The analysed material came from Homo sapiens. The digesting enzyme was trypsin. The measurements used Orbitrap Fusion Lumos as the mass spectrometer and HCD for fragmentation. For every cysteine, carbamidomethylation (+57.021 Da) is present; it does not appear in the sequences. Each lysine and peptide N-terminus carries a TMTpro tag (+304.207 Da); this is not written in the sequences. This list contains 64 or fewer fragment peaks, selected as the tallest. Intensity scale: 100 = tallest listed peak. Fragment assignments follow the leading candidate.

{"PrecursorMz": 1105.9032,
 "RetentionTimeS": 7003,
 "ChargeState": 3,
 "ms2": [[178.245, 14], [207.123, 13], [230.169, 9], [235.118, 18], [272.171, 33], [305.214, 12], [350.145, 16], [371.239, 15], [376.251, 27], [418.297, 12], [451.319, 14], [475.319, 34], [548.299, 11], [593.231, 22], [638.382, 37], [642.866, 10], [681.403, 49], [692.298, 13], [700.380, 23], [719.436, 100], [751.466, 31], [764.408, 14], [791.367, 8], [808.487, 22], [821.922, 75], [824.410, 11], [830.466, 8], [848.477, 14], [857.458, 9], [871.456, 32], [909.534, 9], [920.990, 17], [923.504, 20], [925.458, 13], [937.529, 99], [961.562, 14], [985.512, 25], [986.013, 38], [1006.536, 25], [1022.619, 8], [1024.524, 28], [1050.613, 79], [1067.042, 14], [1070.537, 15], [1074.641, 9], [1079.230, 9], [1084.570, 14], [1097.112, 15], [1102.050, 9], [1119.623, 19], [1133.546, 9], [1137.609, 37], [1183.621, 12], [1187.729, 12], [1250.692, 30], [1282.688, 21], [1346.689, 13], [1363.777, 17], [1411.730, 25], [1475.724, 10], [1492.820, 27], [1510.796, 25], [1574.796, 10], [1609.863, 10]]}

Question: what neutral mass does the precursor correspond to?
Neutral mass: 3314.688 Da; formula: (m/z − 1.00728) × 3.

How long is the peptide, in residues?
Residues: 26.

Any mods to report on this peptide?
Yep: oxidation on M18.

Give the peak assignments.
y(2) at 272.17; y(3) at 371.24; y(6) at 681.40; y(8) at 923.50; y(9) at 1070.54; y(10) at 1183.62; y(11) at 1346.69; y(12) at 1475.72; y(13) at 1574.80; y(19)^2 at 1133.55; b(1) at 376.25; b(2) at 475.32; b(3) at 638.38; b(4) at 751.47; b(5) at 808.49; b(6) at 937.53; b(7) at 1050.61; b(9)^2 at 642.87; b(10)^2 at 700.38; b(11)^2 at 764.41; b(12)^2 at 821.92; b(13)^2 at 871.46; b(14)^2 at 920.99; b(15)^2 at 985.51; b(16)^2 at 1067.04; y(9)-CH4SO at 1006.54; y(10)-CH4SO at 1119.62; y(11)-CH4SO at 1282.69; y(12)-CH4SO at 1411.73; y(14)-CH4SO at 1609.86; b(11)-NH3 at 1510.80; a(6) at 909.53; a(7) at 1022.62; parent-CH4SO^3 at 1084.57; internal PH-CO at 207.12; internal PH at 235.12; internal PHD at 350.15; internal PHDQD at 593.23; internal PHDQDV at 692.30; whole tag at 305.21; b(15)^2 13C at 986.01

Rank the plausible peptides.
AVYLGELPHDQDVVEYIM[Oxidation]NQPNVVPR (almost certain)

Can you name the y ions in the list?
y2, y3, y6, y8, y9, y10, y11, y12, y13 and y19.

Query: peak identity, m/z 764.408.
The peak at m/z 764.408 comes from b(11)^2, that is, the first 11 residues (AVYLGELPHDQ), charge 2+.

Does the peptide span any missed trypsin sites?
Missed sites: 0.

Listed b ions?
b1, b2, b3, b4, b5, b6, b7, b9, b10, b11, b12, b13, b14, b15 and b16.